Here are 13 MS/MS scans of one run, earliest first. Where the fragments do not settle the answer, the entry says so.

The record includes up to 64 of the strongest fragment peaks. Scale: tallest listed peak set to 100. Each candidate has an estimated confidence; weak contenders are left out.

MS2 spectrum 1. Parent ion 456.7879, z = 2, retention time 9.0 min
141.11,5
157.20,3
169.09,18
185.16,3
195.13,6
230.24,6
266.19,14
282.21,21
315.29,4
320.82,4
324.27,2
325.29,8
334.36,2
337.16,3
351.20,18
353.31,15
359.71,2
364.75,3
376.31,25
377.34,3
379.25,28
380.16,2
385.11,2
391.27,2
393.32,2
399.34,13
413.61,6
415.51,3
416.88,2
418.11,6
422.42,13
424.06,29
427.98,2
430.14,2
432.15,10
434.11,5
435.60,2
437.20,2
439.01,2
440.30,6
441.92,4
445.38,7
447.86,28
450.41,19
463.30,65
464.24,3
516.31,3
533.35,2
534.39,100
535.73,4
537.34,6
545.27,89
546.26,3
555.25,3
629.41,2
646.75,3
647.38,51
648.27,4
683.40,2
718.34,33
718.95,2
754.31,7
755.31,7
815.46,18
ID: unknown
Measured neutral mass: 911.561 Da

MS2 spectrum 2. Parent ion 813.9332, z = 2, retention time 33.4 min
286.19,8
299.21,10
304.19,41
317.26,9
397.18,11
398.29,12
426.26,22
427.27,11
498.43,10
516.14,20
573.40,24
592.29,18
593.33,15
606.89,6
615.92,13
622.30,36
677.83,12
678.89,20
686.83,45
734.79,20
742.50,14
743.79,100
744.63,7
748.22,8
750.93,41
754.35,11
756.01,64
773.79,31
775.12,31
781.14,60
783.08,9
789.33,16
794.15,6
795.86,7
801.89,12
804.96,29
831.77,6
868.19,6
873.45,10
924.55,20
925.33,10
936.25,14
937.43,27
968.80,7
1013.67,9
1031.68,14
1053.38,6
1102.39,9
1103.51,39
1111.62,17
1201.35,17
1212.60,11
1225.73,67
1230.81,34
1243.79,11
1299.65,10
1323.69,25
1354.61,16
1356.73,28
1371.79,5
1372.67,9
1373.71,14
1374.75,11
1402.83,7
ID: (tmt)-S(ph)PFLK(tmt)PDER 0.70; else other 0.30
Measured neutral mass: 1625.852 Da
Peaks accounted for: y2-H2O = 286.19; y2 = 304.19; b1 = 397.18; y4 = 516.14; y8-H2O 2+ = 606.89; y8 2+ = 615.92; b4 = 754.35; precursor-H2O 2+ = 804.96; y5 = 873.45; b5-H3PO4 = 1013.67; b5 = 1111.62; b7-H3PO4 = 1225.73; y8 = 1230.81; b7 = 1323.69

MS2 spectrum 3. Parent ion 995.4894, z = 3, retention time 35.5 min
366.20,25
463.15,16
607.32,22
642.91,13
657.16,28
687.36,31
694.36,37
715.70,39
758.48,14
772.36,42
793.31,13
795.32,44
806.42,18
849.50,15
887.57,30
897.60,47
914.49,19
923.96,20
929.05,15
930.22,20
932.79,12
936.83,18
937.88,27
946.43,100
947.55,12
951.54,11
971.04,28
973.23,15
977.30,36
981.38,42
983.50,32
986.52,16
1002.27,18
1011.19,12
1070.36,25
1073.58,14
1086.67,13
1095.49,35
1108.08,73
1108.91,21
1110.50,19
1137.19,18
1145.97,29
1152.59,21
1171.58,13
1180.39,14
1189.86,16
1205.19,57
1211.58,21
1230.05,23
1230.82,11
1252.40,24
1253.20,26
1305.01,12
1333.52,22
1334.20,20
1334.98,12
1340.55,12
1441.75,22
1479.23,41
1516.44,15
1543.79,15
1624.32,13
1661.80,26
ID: (tmt)-VEHNQSYSQAGITETEWTSGSSK(tmt) 0.99
Theoretical neutral mass: 2983.4565 Da
Protein's organism: Homo sapiens
Measured neutral mass: 2983.446 Da
Peaks accounted for: y2 = 463.15; y4 = 607.32; b10 2+ = 687.36; y5 = 694.36; b11 2+ = 715.70; b12 2+ = 772.36; y6 = 795.32; y13 2+ = 806.42; b14 2+ = 887.57; b15-H2O 2+ = 929.05; b15 2+ = 937.88; y7 = 981.38; b16 2+ = 1002.27; b7-NH3 = 1070.36; b17-H2O 2+ = 1086.67; b17 2+ = 1095.49; y8 = 1110.50; b18-H2O 2+ = 1137.19; b18 2+ = 1145.97; b19 2+ = 1189.86; y9 = 1211.58; b22 2+ = 1305.01; y10 = 1340.55; y11 = 1441.75; b12 = 1543.79

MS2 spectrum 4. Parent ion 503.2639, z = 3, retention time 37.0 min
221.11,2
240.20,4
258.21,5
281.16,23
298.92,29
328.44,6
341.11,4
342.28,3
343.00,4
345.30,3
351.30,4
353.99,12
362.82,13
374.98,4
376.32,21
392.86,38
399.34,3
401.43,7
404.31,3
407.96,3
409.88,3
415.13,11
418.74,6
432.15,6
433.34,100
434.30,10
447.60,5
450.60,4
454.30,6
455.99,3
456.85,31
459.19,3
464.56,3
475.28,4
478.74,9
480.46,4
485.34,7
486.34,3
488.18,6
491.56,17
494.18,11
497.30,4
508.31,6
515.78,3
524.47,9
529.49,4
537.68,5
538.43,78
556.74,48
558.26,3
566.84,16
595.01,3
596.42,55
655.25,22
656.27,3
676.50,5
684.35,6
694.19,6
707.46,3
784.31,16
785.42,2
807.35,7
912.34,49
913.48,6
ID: (tmt)-DYFEQYGK(tmt) 0.98
Theoretical neutral mass: 1506.7760 Da
Measured neutral mass: 1506.770 Da
Peaks accounted for: y3 2+ = 298.92; b1 = 345.30; y4 2+ = 362.82; y1 = 376.32; b4 2+ = 392.86; y2-H2O = 415.13; y2 = 433.34; y2 M+1 = 434.30; b5 2+ = 456.85; b2 = 508.31; b6 2+ = 538.43; b7 2+ = 566.84; y3 = 596.42; b3 = 655.25; b3 M+1 = 656.27; b4 = 784.31; b4 M+1 = 785.42; b5 = 912.34; b5 M+1 = 913.48

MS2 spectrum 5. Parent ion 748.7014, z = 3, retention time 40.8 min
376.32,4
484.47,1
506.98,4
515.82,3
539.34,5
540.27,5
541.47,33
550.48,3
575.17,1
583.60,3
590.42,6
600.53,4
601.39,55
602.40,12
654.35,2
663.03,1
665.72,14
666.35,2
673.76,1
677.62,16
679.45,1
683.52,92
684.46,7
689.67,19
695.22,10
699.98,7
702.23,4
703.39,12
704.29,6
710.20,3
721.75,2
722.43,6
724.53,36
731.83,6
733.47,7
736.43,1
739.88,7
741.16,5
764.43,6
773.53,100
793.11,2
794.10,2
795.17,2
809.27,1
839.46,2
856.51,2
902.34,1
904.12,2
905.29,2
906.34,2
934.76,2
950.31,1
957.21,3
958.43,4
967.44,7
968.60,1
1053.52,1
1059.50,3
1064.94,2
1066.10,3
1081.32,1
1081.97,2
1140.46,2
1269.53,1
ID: (tmt)-NWGAVVRS(ph)PEGT(ph)PQK(tmt) 0.95
Theoretical neutral mass: 2243.0907 Da
Protein's organism: Homo sapiens
Measured neutral mass: 2243.082 Da
Peaks accounted for: y1 = 376.32; b7 2+ = 506.98; b8-H3PO4 2+ = 541.47; y3 = 601.39; y3 M+1 = 602.40; y9 2+ or y10-H3PO4 2+ = 695.22; b10 2+ = 703.39; b11 2+ = 731.83; y4-H2O = 764.43; b12-H3PO4 2+ = 773.53; y11 2+ = 794.10; y7-H3PO4 = 967.44

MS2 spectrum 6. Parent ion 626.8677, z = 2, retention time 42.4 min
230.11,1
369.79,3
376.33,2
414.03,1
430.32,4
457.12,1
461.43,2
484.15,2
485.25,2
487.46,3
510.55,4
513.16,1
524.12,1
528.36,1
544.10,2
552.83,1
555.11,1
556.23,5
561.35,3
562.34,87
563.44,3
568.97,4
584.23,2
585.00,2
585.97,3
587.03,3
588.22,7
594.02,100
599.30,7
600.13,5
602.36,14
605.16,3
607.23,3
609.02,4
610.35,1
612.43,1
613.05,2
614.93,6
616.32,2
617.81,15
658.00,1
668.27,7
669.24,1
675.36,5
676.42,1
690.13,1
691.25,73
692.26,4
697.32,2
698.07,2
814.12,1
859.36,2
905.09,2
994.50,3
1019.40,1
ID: unidentified
Measured neutral mass: 1251.721 Da

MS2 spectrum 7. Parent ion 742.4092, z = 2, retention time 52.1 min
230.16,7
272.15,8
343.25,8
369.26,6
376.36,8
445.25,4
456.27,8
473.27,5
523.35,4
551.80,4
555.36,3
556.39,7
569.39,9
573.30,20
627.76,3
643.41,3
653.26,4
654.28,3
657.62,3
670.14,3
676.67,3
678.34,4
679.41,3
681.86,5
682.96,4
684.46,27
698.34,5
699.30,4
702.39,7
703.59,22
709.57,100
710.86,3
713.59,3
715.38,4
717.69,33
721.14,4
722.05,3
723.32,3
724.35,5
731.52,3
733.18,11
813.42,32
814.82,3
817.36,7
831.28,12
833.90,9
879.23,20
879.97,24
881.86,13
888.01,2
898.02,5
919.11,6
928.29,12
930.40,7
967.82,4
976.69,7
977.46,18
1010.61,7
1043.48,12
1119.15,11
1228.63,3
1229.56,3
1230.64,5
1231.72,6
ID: (tmt)-ILLEDQS(ph)K(tmt) 0.95
Theoretical neutral mass: 1482.8101 Da
Protein's organism: Homo sapiens
Measured neutral mass: 1482.804 Da
Peaks accounted for: b1 = 343.25; y1 = 376.36; y2-H3PO4 = 445.25; b2 = 456.27; b3 = 569.39; y3-H3PO4 = 573.30; y3-H2O = 653.26; b4 = 698.34; precursor-H2O 2+ = 733.18; b5 = 813.42; y5-H3PO4 = 817.36; y6-H3PO4 = 930.40; b7-H3PO4 = 1010.61; y7-H3PO4 = 1043.48

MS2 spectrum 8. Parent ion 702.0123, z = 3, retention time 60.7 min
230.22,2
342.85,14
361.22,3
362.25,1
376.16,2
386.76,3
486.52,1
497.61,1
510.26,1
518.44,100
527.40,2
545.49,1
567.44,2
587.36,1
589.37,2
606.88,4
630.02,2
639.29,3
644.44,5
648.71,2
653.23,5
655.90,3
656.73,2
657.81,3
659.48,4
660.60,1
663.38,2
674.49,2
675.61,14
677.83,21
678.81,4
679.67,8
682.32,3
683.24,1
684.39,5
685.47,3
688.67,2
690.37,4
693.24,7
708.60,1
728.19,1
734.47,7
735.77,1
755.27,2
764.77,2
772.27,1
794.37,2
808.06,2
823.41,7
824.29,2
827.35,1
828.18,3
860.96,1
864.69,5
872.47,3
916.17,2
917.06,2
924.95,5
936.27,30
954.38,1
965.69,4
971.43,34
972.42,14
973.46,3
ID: (tmt)-MPSARPPS(ph)PPLSSWER 0.45; else other 0.55
Measured neutral mass: 2103.015 Da
Peaks accounted for: b1 = 361.22; b5 2+ = 386.76; b8-H3PO4 2+ = 518.44; y15-H3PO4 2+ = 823.41; y15 2+ = 872.47; b15 2+ = 965.69; y8 = 971.43; y8 M+1 = 972.42

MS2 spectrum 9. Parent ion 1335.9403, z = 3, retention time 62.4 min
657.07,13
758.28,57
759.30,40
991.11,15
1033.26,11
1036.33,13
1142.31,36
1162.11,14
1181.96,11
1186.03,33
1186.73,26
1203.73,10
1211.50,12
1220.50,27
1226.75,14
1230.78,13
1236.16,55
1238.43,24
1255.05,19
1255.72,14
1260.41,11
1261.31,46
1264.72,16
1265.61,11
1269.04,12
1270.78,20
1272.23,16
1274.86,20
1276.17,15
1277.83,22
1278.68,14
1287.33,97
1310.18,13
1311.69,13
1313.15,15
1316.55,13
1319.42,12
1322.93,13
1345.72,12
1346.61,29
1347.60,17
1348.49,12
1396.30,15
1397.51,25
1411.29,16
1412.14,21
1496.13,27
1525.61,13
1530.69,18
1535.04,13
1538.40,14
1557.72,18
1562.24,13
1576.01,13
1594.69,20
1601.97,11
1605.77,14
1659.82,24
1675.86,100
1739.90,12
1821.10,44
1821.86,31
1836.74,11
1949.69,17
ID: unassigned
Measured neutral mass: 4004.799 Da

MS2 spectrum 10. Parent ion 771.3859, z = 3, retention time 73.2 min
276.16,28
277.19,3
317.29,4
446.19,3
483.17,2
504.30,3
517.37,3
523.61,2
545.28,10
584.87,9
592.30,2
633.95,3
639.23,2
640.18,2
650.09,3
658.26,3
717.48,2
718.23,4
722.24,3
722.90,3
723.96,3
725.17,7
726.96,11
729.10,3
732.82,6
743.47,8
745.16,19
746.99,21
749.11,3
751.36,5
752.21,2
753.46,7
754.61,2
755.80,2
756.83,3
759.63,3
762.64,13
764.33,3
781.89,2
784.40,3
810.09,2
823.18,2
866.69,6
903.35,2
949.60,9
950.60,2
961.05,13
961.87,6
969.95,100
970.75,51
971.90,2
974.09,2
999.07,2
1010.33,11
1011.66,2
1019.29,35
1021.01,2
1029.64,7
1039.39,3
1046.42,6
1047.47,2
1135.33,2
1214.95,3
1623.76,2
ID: (tmt)-SPS(ph)LESLSRPPSLGFGDTR 0.55; else (tmt)-S(ph)PSLESLSRPPSLGFGDTR 0.40
Protein's organism: Homo sapiens
Measured neutral mass: 2311.136 Da
Peaks accounted for, assuming the first: y2 = 276.16; b1 = 317.29; b3-H3PO4 = 483.17; b9-H3PO4 2+ = 584.87; y14 2+ = 745.16; b13-H3PO4 2+ = 781.89; y15 2+ = 810.09; y16 2+ = 866.69; y9 = 949.60; y9 M+1 = 950.60; b17-H3PO4 2+ = 969.95; b17-H2O 2+ = 1010.33; b17 2+ = 1019.29; y10 = 1046.42; y10 M+1 = 1047.47

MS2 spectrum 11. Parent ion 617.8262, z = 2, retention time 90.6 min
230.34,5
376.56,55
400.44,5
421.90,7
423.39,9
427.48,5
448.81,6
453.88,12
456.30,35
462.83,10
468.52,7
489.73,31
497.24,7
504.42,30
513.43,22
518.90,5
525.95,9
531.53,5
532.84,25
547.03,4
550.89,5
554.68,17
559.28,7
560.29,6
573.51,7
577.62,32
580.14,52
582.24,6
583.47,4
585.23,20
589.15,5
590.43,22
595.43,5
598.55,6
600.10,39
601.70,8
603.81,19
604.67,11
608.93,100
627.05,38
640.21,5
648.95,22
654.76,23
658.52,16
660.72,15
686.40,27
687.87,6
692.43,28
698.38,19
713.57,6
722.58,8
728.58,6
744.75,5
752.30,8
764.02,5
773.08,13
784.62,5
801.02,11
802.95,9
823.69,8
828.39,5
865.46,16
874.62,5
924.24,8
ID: unassigned
Measured neutral mass: 1233.638 Da

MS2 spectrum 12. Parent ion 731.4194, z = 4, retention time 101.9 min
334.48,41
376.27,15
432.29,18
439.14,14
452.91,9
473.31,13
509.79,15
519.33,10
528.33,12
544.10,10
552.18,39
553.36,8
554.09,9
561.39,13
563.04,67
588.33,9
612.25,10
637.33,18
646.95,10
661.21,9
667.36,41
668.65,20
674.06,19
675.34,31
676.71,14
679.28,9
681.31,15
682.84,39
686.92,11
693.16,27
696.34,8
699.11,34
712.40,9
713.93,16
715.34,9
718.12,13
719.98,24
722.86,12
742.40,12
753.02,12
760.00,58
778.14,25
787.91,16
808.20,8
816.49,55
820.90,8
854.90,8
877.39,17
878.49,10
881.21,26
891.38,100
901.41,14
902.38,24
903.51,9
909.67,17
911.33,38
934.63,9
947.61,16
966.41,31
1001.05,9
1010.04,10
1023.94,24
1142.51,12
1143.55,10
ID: (tmt)-GIPLATGDTSPEPELLPGAPLPPPK(tmt) 0.90
Theoretical neutral mass: 2921.6520 Da
Protein's organism: Homo sapiens
Measured neutral mass: 2921.648 Da
Peaks accounted for: y4 2+ = 334.48; y1 = 376.27; y2 = 473.31; y9 2+ or y3-H2O = 552.18; y4 = 667.36; b5 = 681.31; y13 2+ = 778.14; y6 = 877.39; y6 M+1 = 878.49; y15 2+ = 891.38; b16 2+ = 911.33; y16 2+ = 934.63; b10 = 1142.51; b10 M+1 = 1143.55

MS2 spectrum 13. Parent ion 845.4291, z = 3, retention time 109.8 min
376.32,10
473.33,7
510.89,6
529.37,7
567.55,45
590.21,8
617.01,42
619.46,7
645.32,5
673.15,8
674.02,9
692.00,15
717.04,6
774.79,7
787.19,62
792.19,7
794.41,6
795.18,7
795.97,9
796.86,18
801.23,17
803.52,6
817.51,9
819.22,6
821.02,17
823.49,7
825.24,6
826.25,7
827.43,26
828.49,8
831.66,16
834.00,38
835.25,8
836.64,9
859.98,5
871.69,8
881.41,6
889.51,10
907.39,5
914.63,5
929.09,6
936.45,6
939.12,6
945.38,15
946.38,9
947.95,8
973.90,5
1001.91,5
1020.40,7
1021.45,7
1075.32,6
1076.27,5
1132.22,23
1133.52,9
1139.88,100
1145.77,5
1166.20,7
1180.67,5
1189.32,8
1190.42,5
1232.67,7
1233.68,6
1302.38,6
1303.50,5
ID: (tmt)-IYLTADNLVLNLQDES(ph)FTR 0.65; else (tmt)-IYLTADNLVLNLQDESFT(ph)R 0.20
Protein's organism: Homo sapiens
Measured neutral mass: 2533.265 Da
Peaks accounted for, assuming the first: b8 2+ = 567.55; y4 = 590.21; b9 2+ = 617.01; b3 = 619.46; b12 2+ = 787.19; y14-H3PO4 2+ = 823.49; y6 = 834.00; b7 = 1020.40; y8 = 1075.32; y8 M+1 = 1076.27; b8 = 1133.52; b18 2+ = 1180.67; y9 = 1189.32; y9 M+1 = 1190.42; b9 = 1232.67; b9 M+1 = 1233.68; y10 = 1302.38

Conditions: Organism(s): Homo sapiens. The peptides result from digestion with trypsin. Measured on Orbitrap Fusion Lumos (CID). The fragment scans are low resolution (about ±0.5 m/z).